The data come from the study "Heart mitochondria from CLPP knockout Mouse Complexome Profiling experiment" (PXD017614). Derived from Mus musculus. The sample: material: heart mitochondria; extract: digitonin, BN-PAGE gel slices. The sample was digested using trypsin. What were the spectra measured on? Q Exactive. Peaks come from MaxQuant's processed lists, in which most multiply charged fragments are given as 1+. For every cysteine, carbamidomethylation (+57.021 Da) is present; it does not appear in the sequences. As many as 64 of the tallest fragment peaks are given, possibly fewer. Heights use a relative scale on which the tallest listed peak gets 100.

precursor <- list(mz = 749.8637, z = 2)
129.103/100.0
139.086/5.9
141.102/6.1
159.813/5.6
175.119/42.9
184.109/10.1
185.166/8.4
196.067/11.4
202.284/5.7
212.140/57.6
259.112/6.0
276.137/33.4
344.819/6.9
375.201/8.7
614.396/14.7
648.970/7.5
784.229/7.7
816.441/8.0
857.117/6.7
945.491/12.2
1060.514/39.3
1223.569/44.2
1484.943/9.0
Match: M(ox)KYDESDNVLIR (0.90)
Formula: C63H103N17O23S
Error: -0.3 ppm
Intensity explained: 58%
Backbone bonds with an ion: 6 of 11
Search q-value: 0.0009
Protein match: Mitochondrial import inner membrane translocase subunit TIM44 (Timm44, O35857)
Precursor neutral mass: 1497.713 Da
Stretches of unproven order: M1-K2, S6-D7, N8-I11
Fragment matches: 175.119: y1, 212.140: b2-CH4SO, 259.112: b2-NH3, 276.137: b2, 375.201: b3-CH4SO, 614.396: y5, 816.441: y7, 945.491: y8, 1060.514: y9, 1223.569: y10